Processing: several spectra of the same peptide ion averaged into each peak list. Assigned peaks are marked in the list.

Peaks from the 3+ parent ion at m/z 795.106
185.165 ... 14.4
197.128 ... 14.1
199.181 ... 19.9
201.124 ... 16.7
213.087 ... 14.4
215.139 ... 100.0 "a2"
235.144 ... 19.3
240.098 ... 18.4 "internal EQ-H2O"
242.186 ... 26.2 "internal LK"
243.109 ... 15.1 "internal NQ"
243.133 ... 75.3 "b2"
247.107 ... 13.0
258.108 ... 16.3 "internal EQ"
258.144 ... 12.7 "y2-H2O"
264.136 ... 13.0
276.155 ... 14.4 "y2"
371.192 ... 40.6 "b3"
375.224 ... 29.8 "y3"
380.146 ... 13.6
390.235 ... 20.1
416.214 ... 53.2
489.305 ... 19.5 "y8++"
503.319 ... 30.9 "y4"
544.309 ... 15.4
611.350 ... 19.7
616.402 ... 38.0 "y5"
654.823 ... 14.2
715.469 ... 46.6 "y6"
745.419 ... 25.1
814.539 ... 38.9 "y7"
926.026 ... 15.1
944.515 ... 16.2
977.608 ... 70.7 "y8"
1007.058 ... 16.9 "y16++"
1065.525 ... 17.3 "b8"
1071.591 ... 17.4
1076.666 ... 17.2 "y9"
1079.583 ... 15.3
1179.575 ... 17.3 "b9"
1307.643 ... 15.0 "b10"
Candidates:
  LEQYFDRINQVYVVLKVEK (0.99)
Chemical formula: C111H175N27O31 | Species: Escherichia coli | Stretches of unproven order: L1-E2, Y4-I8, E18-K19

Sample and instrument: The specimen is from Escherichia coli. Fragmentation was carried out by HCD.